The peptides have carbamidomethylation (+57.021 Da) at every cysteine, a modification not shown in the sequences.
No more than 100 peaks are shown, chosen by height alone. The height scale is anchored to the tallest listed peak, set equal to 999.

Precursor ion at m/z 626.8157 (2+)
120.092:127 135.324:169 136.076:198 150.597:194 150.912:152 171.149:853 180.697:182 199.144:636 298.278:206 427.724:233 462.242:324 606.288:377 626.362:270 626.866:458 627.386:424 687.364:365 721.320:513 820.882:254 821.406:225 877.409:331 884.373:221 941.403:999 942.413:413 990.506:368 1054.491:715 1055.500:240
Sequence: VVLGYDGSPM[+15.9949]AK
Est. probability: 99%
Mods: oxidation on M10 | Monoisotopic mass: 1251.6169 Da | Mass error: -0.1 ppm | Explained intensity: 62% | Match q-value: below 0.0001 | Source protein: Universal stress proteinc (FEAC_14980, A0A0D8FUD6) | Protein positions: 9-20 | Stretches of unproven order: G7-S8, P9-K12
Peak assignments: 136.076 imm Y, 171.149 a2, 199.144 b2, 462.242 y4, 606.288 y6, 721.320 y7, 877.409 y9-CH4SO, 884.373 y8, 941.403 y9, 942.413 y9 iso1, 1054.491 y10, 1055.500 y10 iso1

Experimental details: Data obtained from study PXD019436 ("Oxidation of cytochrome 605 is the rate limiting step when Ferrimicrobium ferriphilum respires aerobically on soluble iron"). The biological source of the sample is Ferrimicrobium acidiphilum DSM 19497. Conditions of this sample: strain: DSM 19497; material: cells. Protease used: trypsin. Precursors were fragmented using HCD; instrument: Orbitrap Fusion.